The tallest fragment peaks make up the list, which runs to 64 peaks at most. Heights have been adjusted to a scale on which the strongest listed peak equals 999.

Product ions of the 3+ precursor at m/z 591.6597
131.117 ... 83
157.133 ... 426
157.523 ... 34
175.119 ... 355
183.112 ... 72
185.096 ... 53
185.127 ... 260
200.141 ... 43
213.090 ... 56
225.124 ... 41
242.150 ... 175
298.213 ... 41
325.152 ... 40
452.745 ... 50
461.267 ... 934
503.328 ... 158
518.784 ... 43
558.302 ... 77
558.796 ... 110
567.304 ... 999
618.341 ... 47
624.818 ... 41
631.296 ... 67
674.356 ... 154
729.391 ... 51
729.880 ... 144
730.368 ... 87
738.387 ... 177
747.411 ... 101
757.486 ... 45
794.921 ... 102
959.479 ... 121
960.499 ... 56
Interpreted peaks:
mz,ion
175.119,y1 +R
503.328,y4 +SLK
461.267,y7++ +FRD
518.784,y8++ +D
567.304,y9++ +P
624.818,y10++ +D
674.356,y11++ +V
738.387,y12++ +Q
794.921,y13++ +L
185.127,b2 +AL
298.213,b3 +L
200.141,y3-NH3++
452.745,y7-NH3++
558.302,y9-H2O++
558.796,y9-NH3++
729.391,y12-H2O++
729.880,y12-NH3++
157.133,a2
242.150,int. LQ
Peptide matches:
1. ALLQVDPDFRDSLKR (confidence 99%)
Calculated monoisotopic mass: 1771.9581 Da | Matched intensity: 83% | Backbone bonds with an ion: 9 of 14 | Protein: Small ribosomal subunit protein uS9 (rpsI, Q04MF5) | Protein positions: 86-100 | Neutral mass: 1771.957 Da

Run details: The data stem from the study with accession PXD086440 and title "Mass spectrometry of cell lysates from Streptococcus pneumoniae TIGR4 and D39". Organisms in this study: Streptococcus pneumoniae TIGR4 and Streptococcus pneumoniae D39. Protein digestion was performed with trypsin. Note that the data were acquired on Q Exactive HF with HCD fragmentation.